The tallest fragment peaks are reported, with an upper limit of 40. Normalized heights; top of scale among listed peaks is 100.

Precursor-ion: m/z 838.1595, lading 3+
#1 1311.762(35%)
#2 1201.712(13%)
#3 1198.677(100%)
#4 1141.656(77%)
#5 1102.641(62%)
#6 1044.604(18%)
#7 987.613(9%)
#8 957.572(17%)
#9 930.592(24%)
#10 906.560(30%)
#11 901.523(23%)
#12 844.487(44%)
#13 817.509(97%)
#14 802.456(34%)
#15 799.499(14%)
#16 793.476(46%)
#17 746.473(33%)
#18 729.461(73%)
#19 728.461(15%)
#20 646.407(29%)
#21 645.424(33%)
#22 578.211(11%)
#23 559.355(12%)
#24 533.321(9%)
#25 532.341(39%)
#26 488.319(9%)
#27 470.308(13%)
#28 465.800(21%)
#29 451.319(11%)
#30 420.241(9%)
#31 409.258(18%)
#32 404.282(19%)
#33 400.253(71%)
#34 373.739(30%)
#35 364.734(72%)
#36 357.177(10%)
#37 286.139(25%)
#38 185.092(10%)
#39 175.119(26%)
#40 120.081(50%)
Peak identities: 1198.677 is y12, 817.509 is b5, 1141.656 is y11, 729.461 is y7, 1102.641 is b8, 844.487 is y8, 532.341 is b2, 1311.762 is y13, 746.473 is b4, 645.424 is b3, 175.119 is y1, 286.139 is int(IGD), 930.592 is b6, 404.282 is b1, 1044.604 is y10, 957.572 is y9, 728.461 is b4-H2O, 799.499 is b5-H2O, 1201.712 is b9, 470.308 is y4-H2O, 559.355 is y5, 357.177 is int(AIGD), 185.092 is int(PS), 488.319 is y4, 987.613 is b7
Candidates, best first:
#1 [TMTpro]-VQITAIGDVLGPSIN[Deamidated]GLASLIR, 0.99
Monoisotopic mass: 2511.4597 Da
Bonds covered: 18 of 21
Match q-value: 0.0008
Protein's organism: Homo sapiens
Precursor neutral mass: 2511.457 Da
Stretches of unproven order: G16-L17, S19-I21

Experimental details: Taxonomy: Homo sapiens. Digestion of the proteins employed trypsin. Mass spectrometer Orbitrap Exploris 480, fragmentation HCD.